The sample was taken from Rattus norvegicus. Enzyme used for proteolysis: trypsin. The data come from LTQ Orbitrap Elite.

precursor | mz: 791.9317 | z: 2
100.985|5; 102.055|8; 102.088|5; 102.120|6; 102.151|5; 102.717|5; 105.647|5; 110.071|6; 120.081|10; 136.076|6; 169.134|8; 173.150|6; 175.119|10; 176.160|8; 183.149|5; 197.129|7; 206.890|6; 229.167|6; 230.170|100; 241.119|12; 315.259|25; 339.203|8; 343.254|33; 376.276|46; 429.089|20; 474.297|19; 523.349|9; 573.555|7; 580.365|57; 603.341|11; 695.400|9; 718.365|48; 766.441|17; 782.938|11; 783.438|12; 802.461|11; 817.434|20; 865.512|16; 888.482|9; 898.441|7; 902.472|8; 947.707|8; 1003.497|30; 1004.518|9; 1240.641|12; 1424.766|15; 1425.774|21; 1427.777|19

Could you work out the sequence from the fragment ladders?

The uncharged mass of the precursor at m/z 791.9317 (2+) is 1581.849 Da.

y series (read from the C-terminus; start 19.018, water plus a proton):
y1 376.276: +357.258 = K(+229.16)
y2 523.349: +147.073 = F
y3 580.365: +57.016 = G
y4 695.400: +115.035 = D
y5 766.441: +71.041 = A
y6 865.512: +99.071 = V
Final y -> MH+: 717.34 = an unread stretch

Start at 1.007 (a proton) and follow the b series from the N-terminus:
b1 343.254: +342.247 = L/I with the terminal +229.16
b2 474.297: +131.043 = M
b3 603.341: +129.044 = E
b4 718.365: +115.024 = D
b5 817.434: +99.069 = V
b6 888.482: +71.048 = A
b7 1003.497: +115.015 = D
From the final b ion to the whole peptide (MH+ minus water): 561.35 = an unread stretch

We match the spectrum to (+229.16)-LMEDVADGFK(+229.16), calculated mass 1581.848 Da. The steps do not tell L from I, so the letters chosen there are not shown by the ladders.

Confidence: 99%
Annotation: 102.06 immonium E, 120.08 immonium F, 230.17 tag ion, 315.26 a1, 343.25 b1, 376.28 y1, 474.30 b2, 523.35 y2, 580.37 y3, 603.34 b3, 695.40 y4, 718.37 b4, 766.44 y5, 782.94 parent-H2O²⁺, 783.44 parent-NH3²⁺, 817.43 b5, 865.51 y6, 888.48 b6, 1003.50 b7